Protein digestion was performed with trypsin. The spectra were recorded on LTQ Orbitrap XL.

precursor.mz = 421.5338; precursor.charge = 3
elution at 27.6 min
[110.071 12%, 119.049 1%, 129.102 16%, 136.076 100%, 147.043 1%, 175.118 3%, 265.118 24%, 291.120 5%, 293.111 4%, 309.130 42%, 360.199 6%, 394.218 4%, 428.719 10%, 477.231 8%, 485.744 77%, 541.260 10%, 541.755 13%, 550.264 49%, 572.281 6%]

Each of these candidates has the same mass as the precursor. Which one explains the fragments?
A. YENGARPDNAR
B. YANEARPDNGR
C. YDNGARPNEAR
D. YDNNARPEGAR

A, YENGARPDNAR.

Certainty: firm, 98%
Ions assigned: 136.076 -> imm Y, 175.118 -> y1, 265.118 -> a2, 293.111 -> b2, 360.199 -> y3, 428.719 -> y8(2+), 477.231 -> y9-NH3(2+), 485.744 -> y9(2+), 541.260 -> y10-H2O(2+), 541.755 -> y10-NH3(2+), 550.264 -> y10(2+), 572.281 -> y5